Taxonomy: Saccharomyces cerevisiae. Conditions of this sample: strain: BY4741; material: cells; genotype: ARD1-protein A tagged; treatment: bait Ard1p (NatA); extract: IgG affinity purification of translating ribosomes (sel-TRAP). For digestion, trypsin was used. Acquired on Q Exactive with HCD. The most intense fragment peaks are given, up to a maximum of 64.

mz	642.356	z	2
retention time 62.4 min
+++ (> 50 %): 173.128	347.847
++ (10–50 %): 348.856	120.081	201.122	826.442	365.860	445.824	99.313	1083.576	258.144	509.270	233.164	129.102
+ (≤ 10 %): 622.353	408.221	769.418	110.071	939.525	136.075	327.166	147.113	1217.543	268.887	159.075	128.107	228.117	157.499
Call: SLGSLGFLTNFK
Match confidence: 0.99
Chemical formula: C60H94N14O17 | Bond coverage: 9 of 11 | From protein: NAD(+) kinase (UTR1, P21373) | Position in protein: 234-245 | Protein's organism: Saccharomyces cerevisiae | Measured neutral mass: 1282.697 Da
What each peak is:
mz,ion
120.081,imm F
129.102,y1-H2O+
147.113,y1+
173.128,a2+
201.122,b2+
258.144,b3+
327.166,b4-H2O+
408.221,y3+
509.270,y4+
622.353,y5+
769.418,y6+
826.442,y7+
939.525,y8+
1083.576,y10+